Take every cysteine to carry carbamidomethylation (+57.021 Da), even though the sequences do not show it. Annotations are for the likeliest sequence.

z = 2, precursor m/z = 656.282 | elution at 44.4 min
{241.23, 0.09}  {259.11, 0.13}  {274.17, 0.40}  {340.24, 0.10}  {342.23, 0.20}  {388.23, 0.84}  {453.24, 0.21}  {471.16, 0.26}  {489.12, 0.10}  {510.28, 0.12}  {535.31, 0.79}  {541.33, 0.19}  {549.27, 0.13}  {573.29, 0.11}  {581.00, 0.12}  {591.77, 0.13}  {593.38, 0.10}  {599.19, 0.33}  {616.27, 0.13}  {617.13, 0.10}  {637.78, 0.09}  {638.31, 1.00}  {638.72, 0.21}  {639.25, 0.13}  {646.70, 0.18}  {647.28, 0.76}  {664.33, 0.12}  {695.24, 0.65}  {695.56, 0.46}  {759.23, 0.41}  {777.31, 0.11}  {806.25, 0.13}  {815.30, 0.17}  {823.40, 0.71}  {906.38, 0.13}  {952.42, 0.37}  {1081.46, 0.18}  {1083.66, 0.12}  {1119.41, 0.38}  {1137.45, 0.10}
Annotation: 274.17 [y(2)+ +VR], 388.23 [y(3)+ +N], 535.31 [y(4)+ +F], 695.24 [y(5)+ +C], 823.40 [y(6)+ +Q], 952.42 [y(7)+ +E], 1081.46 [y(8)+ +E], 541.33 [y(8)++], 591.77 [y(9)++ +T], 489.12 [b(4)+], 777.31 [b(6)+ +QC], 1137.45 [b(9)+ +FNV], 342.23 [b(3)-H2O+], 471.16 [b(4)-H2O+], 599.19 [b(5)-H2O+], 759.23 [b(6)-H2O+], 906.38 [b(7)-H2O+], 1119.41 [b(9)-H2O+], 647.28 [prec-H2O++]
Best match: ETEEQCFNVR, probability 99%
Mods: only the fixed ones | Share of listed intensity explained: 64% | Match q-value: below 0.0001 | Measured neutral mass: 1310.549 Da

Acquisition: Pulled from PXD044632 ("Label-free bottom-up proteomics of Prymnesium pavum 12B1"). The sample was prepared from Prymnesium parvum. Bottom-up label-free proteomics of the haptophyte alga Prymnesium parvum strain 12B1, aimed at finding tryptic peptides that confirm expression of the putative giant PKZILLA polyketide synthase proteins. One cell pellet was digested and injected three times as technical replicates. Recorded for this sample: strain: 12B1; material: lyophilized cell pellet; extract: tryptic peptides (urea/SDS lysate). The sample was digested using trypsin. Mass spectrometer: Orbitrap Fusion. Fragmentation method: CID. Low-resolution MS/MS; allow 0.5 m/z on fragment masses.